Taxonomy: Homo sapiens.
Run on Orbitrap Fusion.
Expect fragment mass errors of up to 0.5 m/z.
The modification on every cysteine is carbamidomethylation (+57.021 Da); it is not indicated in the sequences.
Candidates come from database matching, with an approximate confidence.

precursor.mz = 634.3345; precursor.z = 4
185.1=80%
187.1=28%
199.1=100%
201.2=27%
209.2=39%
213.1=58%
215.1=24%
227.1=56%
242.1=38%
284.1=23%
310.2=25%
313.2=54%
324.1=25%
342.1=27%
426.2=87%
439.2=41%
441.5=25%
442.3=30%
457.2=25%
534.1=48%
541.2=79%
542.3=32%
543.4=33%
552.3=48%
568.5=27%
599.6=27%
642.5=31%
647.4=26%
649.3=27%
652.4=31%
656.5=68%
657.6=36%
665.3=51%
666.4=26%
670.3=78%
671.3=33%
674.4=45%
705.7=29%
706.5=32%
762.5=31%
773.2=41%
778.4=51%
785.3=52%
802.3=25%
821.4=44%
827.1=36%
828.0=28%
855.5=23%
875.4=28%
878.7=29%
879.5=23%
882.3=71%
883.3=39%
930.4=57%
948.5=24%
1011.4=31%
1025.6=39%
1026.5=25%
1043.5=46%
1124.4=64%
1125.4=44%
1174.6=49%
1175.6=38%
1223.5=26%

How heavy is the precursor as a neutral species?
The m/z less the proton mass (1.00728), all multiplied by 4, is 2533.309 Da.

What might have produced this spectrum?
LLTAHELPLDAHVLEPDEDLQR[Label:13C(6)15N(4)]
Match confidence: 0.99

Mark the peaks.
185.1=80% y1
187.1=28% none
199.1=100% a2
201.2=27% none
209.2=39% b2-H2O
213.1=58% none
215.1=24% none
227.1=56% b2
242.1=38% none
284.1=23% none
310.2=25% b3-H2O
313.2=54% y2
324.1=25% none
342.1=27% none
426.2=87% y3
439.2=41% none
441.5=25% none
442.3=30% none
457.2=25% none
534.1=48% none
541.2=79% y4
542.3=32% y4 M+1
543.4=33% none
552.3=48% none
568.5=27% none
599.6=27% none
642.5=31% none
647.4=26% b12-H2O 2+ or b6-H2O
649.3=27% none
652.4=31% none
656.5=68% b12 2+
657.6=36% none
665.3=51% b6
666.4=26% b6 M+1
670.3=78% y5
671.3=33% y5 M+1
674.4=45% none
705.7=29% b13 2+
706.5=32% none
762.5=31% b14 2+
773.2=41% none
778.4=51% b7
785.3=52% y6
802.3=25% none
821.4=44% none
827.1=36% b15 2+
828.0=28% none
855.5=23% none
875.4=28% b8 or b16 2+
878.7=29% y15 2+
879.5=23% none
882.3=71% y7
883.3=39% y7 M+1
930.4=57% none
948.5=24% none
1011.4=31% y8
1025.6=39% none
1026.5=25% none
1043.5=46% none
1124.4=64% y9
1125.4=44% y9 M+1
1174.6=49% b11
1175.6=38% none
1223.5=26% y10

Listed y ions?
y1, y2, y3, y4, y5, y6, y7, y8, y9, y10 and y15.